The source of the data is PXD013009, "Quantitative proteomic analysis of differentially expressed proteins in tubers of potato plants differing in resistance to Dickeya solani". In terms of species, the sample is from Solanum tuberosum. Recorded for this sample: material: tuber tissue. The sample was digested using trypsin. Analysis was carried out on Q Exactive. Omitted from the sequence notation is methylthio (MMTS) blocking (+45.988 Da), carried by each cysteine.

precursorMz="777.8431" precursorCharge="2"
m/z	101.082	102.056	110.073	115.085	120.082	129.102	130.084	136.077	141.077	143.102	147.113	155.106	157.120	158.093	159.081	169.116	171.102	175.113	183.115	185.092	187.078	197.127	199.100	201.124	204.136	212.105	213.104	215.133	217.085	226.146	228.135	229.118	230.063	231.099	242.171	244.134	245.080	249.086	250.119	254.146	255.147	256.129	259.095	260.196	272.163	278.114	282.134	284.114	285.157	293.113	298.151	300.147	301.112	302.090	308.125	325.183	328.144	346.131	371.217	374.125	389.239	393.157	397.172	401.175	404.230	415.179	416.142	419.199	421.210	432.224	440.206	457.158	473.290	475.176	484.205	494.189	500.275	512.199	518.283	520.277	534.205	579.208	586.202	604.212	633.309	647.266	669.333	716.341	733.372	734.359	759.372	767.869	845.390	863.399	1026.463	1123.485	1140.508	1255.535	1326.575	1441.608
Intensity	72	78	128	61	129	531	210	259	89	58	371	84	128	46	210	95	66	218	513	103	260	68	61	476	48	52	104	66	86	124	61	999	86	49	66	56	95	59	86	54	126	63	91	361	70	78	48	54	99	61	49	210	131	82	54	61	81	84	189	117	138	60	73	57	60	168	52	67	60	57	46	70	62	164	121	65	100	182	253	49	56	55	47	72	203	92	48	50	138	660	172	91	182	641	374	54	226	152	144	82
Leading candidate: LDADNYETDEELK (99%)
Mods: none
Elemental formula: C65H99N15O29
Theoretical neutral mass: 1553.6733 Da
Precursor mass error: -1.1 ppm
Cleavages seen: 12 of 12
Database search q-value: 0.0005
Observed mass: 1553.672 Da
Stretches of unproven order: none
Ion assignments:
ion	m/z
E immonium	102.056
y1-18	129.102
y1-17	130.084
Y immonium	136.077
y1	147.113
a2	201.124
b2	229.118
internal ET	231.099
internal NY-28	250.119
internal EE	259.095
y2	260.196
a3	272.163
internal NY	278.114
internal YE	293.113
y3	389.239
b4-18	397.172
b4	415.179
internal DADN	416.142
y4-18	500.275
b5-17	512.199
y4	518.283
y5	633.309
y6-18	716.341
y6	734.359
y7-18	845.390
y7	863.399
y8	1026.463
y9-17	1123.485
y9	1140.508
y10	1255.535
y11	1326.575
y12	1441.608